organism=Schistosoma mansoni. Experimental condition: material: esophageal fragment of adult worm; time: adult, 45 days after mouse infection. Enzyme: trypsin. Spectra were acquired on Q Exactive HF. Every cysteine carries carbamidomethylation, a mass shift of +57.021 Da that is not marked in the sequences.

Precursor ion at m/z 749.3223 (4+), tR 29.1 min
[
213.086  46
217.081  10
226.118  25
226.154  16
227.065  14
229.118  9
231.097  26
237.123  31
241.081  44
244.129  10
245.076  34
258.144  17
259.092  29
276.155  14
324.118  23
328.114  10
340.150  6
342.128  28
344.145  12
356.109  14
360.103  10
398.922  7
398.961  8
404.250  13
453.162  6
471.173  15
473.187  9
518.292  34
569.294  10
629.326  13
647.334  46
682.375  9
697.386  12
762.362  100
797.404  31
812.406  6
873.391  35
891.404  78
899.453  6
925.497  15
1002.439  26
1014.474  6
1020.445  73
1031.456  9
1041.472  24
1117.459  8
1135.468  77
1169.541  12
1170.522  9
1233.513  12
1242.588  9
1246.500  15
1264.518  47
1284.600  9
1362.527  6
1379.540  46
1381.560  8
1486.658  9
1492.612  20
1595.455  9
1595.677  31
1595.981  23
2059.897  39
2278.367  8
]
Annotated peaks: 276.155 [y2 +EK]; 404.250 [y3 +K]; 518.292 [y4 +N]; 647.334 [y5 +E]; 762.362 [y6 +D]; 891.404 [y7 +E]; 1020.445 [y8 +E]; 1135.468 [y9 +D]; 1264.518 [y10 +E]; 1379.540 [y11 +D]; 1492.612 [y12 +L]; 231.097 [b2 +ET]; 258.144 [y2-H2O]; 629.326 [y5-H2O]; 873.391 [y7-H2O]; 1002.439 [y8-H2O]; 1117.459 [y9-H2O]; 1246.500 [y10-H2O]; 1362.527 [y11-NH3]; 213.086 [b2-H2O]; 342.128 [b3-H2O]; 471.173 [b4-H2O]; 217.081 [int. ES]; 226.154 [int. KP]; 227.065 [int. ED-H2O]; 229.118 [int. VE]; 241.081 [int. EE-H2O]; 244.129 [int. DK]; 245.076 [int. ED]; 259.092 [int. EE]; 344.145 [int. VED]; 360.103 [int. DED]; 473.187 [int. EDLD]; 569.294 [int. PKVED]; 682.375 [int. PKVEDL]
Candidate peptides:
#1 ETEESDDKPKVEDLDEDEEDENKEK (99%)
Molecular formula: C120H188N30O59; Precursor error: -1.1 ppm; Matched intensity: 71%; Bond coverage: 12 of 24; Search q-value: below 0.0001; Protein match: Putative heat shock protein (A0A3Q0KHG3); Position in protein: 236-260; Protein's organism: Schistosoma mansoni; Residues whose order the peaks leave open: E1-T2, E3-D13, E24-K25